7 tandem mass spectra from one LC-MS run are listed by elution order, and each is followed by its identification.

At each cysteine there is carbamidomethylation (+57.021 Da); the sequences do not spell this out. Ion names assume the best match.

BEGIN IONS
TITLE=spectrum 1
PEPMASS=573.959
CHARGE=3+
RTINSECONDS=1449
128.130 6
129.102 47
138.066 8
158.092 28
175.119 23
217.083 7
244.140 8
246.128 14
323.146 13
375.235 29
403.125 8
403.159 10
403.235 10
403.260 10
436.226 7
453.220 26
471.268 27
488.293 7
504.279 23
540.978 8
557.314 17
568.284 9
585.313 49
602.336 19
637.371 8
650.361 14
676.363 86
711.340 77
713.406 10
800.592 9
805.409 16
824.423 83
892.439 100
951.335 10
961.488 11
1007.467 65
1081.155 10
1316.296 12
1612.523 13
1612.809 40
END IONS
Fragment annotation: y1-NH3 158.092; y1 175.119; internal-SE 217.083; b2 244.140; y3 375.235; b4 471.268; y4 504.279; a5 557.314; y10^2+ 568.284; b5 585.313; y6 676.363; b6 713.406; y7 805.409; y8 892.439; y9 1007.467
Assignment: SRLNNKDSETAESIR (very high)
Calculated mass: 1718.8547 Da; Matched intensity: 51%; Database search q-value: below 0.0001

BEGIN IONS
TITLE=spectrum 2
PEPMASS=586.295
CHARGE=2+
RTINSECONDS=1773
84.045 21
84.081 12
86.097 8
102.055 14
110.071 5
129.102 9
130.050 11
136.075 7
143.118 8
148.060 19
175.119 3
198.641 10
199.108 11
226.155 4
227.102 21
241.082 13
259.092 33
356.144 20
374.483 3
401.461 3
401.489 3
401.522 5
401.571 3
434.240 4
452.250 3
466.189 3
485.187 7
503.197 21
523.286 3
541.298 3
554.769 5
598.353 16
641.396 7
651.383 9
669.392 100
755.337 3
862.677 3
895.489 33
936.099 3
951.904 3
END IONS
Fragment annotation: immonium E-H2O 84.045; immonium K-NH3 84.081; immonium L/I 86.097; immonium E 102.055; y1-H2O 130.050; y1 148.060; internal-PT 199.108; b2 226.155; internal-PE 227.102; y2-H2O 259.092; internal-PEE 356.144; y4-H2O 485.187; y4 503.197; internal-PTASLA 541.298; b6 598.353; a7 641.396; b7-H2O 651.383; b7 669.392; b9 895.489
Assignment: KPTASLAPEEE (very high)
Calculated mass: 1170.5768 Da; Matched intensity: 79%; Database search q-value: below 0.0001

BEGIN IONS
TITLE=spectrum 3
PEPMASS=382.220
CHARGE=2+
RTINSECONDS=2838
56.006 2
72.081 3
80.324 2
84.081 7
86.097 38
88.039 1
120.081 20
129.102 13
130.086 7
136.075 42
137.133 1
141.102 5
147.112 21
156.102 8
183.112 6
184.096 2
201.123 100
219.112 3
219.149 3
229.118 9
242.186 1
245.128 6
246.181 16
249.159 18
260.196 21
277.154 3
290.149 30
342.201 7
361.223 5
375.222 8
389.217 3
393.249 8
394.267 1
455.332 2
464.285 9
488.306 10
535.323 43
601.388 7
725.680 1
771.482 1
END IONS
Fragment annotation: immonium K-NH3 84.081; immonium L/I 86.097; immonium D 88.039; immonium F 120.081; y1-H2O 129.102; y1-NH3 130.086; y1 147.112; a2 201.123; internal-AF 219.112; b2 229.118; y2-H2O 242.186; y2 260.196; internal-AFGI 389.217; y4 464.285; y5 535.323
Assignment: LDAFGIK (high)
Calculated mass: 762.4276 Da; Matched intensity: 60%; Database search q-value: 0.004

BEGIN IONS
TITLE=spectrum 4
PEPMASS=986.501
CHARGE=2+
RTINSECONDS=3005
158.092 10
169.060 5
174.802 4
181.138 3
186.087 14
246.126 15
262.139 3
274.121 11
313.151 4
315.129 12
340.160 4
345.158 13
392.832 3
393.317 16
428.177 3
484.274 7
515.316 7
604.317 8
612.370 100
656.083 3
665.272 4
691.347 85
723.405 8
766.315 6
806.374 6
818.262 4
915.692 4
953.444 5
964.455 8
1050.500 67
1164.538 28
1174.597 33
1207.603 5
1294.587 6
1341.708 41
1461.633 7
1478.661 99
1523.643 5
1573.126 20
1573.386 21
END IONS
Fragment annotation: a2 246.126; b2 274.121; internal-APGN 340.160; b3 345.158; y5 515.316; y6 612.370; y7-NH3 723.405; y13 1341.708
Assignment: CLASGAAPGNAYVQPPTLGK (high)
Calculated mass: 1970.9884 Da; Matched intensity: 28%; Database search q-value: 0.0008

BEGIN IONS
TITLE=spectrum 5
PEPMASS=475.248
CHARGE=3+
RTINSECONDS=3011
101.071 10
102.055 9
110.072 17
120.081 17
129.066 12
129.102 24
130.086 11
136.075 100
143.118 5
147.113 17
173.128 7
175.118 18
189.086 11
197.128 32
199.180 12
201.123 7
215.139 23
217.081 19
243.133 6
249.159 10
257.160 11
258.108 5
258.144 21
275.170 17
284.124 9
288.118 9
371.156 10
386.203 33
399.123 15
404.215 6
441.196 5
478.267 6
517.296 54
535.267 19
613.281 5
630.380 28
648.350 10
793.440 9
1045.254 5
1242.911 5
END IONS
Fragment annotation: immonium Q 101.071; a1 102.055; y1-H2O 129.102; y1-NH3 130.086; immonium Y 136.075; y1 147.113; internal-IS-CO 173.128; internal-SE-CO 189.086; internal-IS 201.123; a2 215.139; internal-SE 217.081; b2 243.133; y2-H2O 257.160; internal-EQ 258.108; y2-NH3 258.144; y2 275.170; internal-SEA 288.118; y3-H2O 386.203; y3 404.215; b4-H2O 441.196; y4 517.296; b6-H2O 613.281; y5 630.380; y6 793.440
Assignment: EISEATYLIEQK (very high)
Calculated mass: 1422.7242 Da; Matched intensity: 69%; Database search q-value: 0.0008

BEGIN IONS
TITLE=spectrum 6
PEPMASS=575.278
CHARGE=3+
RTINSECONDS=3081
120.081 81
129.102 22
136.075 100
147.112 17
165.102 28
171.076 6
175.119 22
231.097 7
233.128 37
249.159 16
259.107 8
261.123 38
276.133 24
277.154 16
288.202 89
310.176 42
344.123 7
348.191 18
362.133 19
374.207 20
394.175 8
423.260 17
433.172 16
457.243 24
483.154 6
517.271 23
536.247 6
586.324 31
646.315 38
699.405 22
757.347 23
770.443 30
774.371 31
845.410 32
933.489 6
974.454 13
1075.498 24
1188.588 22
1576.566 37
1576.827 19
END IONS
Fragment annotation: immonium F 120.081; immonium Y 136.075; y1 175.119; internal-TE 231.097; internal-PY-CO 233.128; internal-YL-CO 249.159; b2-NH3 259.107; internal-PY 261.123; b2 276.133; internal-YL 277.154; y2 288.202; internal-PYL 374.207; y4 517.271; b4 536.247; y5 646.315; y6-NH3 757.347; y6 774.371; y7 845.410; y8 974.454; y9 1075.498; y10 1188.588
Assignment: FQPYLTEAQENDLR (very high)
Calculated mass: 1722.8213 Da; Matched intensity: 64%; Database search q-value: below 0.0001
Probable second peptide in the scan: ESYAIYIYK (2+), giving y1 147.112; y2 310.176; y3 423.260; y4 586.324; y5 699.405; y6 770.443

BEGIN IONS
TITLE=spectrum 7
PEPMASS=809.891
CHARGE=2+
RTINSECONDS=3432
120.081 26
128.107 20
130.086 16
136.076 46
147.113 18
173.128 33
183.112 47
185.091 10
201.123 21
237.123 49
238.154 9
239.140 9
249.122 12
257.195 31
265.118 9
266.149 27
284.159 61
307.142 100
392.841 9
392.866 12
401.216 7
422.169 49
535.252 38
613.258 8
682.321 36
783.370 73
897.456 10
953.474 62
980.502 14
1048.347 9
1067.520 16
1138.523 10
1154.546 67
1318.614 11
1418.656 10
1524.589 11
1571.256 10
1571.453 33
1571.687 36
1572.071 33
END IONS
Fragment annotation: immonium F 120.081; y1-NH3 130.086; immonium Y 136.076; y1 147.113; a2 173.128; b2-H2O 183.112; b2 201.123; internal-TY-CO 237.123; internal-TF 249.122; internal-TY 265.118; b3-H2O 284.159; y2 307.142; y3 422.169; y4 535.252; y5 682.321; y6 783.370; y8 953.474; y9 1067.520; y10 1154.546; y12 1418.656
Assignment: VTTYSNGLTFLDCK (very high)
Calculated mass: 1617.7709 Da; Matched intensity: 71%; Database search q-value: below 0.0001

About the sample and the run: Sample from Schistosoma mansoni. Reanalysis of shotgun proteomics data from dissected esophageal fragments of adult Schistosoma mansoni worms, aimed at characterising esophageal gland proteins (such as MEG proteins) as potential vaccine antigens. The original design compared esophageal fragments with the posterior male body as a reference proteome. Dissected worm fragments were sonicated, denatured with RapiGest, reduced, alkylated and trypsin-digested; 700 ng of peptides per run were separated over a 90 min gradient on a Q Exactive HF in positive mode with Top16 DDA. The peptides come from proteins digested with trypsin. MS instrument: Q Exactive HF.